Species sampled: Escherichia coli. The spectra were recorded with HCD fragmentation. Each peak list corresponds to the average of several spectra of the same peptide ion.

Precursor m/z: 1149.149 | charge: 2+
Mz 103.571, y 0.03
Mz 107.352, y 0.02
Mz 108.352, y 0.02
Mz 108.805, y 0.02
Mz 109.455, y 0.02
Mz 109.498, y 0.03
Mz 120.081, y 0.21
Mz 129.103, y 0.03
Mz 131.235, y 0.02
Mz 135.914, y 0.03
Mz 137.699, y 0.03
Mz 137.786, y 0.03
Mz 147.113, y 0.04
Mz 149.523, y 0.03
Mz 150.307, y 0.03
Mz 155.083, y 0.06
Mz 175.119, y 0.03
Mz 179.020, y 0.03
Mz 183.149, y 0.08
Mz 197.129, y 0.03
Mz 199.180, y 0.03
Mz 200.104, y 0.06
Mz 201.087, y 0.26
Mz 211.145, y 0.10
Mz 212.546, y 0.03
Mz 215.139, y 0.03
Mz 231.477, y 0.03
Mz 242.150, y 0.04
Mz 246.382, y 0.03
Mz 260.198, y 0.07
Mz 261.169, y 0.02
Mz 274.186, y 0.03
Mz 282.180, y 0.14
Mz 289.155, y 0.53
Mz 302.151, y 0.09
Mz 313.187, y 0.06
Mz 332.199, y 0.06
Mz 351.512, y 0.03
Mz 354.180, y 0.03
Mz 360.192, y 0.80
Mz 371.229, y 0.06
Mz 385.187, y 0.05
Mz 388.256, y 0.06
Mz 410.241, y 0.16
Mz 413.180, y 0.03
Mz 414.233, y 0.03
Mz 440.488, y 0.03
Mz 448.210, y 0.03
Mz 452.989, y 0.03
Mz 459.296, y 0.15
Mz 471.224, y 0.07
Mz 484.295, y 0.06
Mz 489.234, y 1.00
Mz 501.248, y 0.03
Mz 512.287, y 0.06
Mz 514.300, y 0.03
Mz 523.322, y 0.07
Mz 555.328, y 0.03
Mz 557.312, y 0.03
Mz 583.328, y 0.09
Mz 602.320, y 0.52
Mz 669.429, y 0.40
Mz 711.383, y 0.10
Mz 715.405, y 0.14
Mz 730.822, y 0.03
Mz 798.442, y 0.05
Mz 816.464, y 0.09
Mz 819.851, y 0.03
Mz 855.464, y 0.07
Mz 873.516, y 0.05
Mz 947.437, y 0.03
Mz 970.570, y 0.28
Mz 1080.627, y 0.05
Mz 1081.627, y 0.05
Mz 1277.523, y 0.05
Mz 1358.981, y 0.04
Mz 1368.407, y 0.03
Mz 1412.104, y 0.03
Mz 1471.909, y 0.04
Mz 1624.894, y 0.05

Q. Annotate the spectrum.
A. y1 +K at 147.113, y2 +L at 260.198, y3 +Q at 388.256, y4 +A at 459.296, y6 +PL at 669.429, y8 +GF at 873.516, y9 +P at 970.570, b2 +[Formyl]-IF at 289.155, b3 +A at 360.192, b4 +E at 489.234, b5 +L at 602.320, b6 +L at 715.405, y1-H2O at 129.103, y3-NH3 at 371.229, b4-H2O at 471.224, b7-H2O at 798.442, b8-H2O at 855.464, a3 at 332.199, internal-PG at 155.083, internal-PL-CO at 183.149, internal-LT-H2O at 197.129, internal-AQ at 200.104, internal-AE at 201.087, internal-PL at 211.145, internal-LT at 215.139, internal-QL at 242.150, internal-PLA at 282.180, internal-PGF at 302.151, internal-LAQ at 313.187, internal-AQPG at 354.180, internal-PLAQ at 410.241, internal-PGFPL at 512.287, internal-PLAQL at 523.322, internal-PGFPLA at 583.328, immonium F at 120.081

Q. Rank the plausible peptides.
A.
  [Formyl]-IFAELLTGLAAAQPGFPLAQLK, 99%

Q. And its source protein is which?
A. Bifunctional aspartokinase/homoserine dehydrogenase 1 (thrA, P00561), residues 70 to 91.